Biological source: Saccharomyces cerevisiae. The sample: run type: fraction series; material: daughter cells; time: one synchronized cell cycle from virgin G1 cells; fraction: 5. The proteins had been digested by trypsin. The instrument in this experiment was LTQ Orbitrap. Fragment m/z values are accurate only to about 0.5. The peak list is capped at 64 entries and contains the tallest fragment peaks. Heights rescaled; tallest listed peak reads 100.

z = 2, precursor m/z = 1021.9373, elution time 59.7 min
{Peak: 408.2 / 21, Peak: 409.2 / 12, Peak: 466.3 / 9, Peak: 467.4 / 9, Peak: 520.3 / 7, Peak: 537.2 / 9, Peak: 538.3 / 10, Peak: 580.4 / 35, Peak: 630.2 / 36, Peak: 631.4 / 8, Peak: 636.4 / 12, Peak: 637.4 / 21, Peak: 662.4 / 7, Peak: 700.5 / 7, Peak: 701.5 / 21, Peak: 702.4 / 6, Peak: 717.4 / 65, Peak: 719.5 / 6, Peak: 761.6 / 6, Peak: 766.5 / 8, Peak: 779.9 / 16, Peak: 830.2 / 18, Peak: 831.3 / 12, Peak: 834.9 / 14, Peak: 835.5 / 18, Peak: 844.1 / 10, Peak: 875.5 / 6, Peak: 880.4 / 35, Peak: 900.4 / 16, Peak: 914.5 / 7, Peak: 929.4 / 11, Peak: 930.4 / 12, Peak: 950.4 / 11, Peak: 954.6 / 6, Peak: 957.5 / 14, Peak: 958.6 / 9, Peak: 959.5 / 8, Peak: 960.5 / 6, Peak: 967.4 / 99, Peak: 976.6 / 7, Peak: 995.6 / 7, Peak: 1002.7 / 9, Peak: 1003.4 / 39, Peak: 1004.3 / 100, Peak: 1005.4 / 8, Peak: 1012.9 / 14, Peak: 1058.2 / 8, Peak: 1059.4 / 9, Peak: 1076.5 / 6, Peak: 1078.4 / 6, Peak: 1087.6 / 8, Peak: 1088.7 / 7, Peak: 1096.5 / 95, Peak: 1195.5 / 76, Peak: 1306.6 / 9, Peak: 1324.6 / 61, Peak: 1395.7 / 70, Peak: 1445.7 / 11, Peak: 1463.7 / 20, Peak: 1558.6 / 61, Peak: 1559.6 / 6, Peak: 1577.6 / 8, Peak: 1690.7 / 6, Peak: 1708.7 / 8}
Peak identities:
466.3 y3
580.4 y4
717.4 y5
880.4 y6
967.4 y7
1096.5 y8
1195.5 y9
1324.6 y10
1395.7 y11
1558.6 y12
779.9 y12++
844.1 y13++
900.4 y14++
957.5 y15++
719.5 b6
1076.5 b9
1463.7 b12
1708.7 b14
950.4 y7-NH3
1078.4 y8-H2O
1306.6 y10-H2O
834.9 y13-H2O++
630.2 b5-H2O
701.5 b6-H2O
929.4 b8-H2O
930.4 b8-NH3
1059.4 b9-NH3
1445.7 b12-H2O
1690.7 b14-H2O
1012.9 precursor-H2O++
1559.6 y12 13C
Putative peptide: ENIQYAEVESYHNMC[Carbamidomethyl]R [very high, 99%]
Molecular formula: C85H127N25O30S2
Explained intensity: 67%
Bond coverage: 14 of 15
Taxon: Saccharomyces cerevisiae
Stretches of unproven order: C15-R16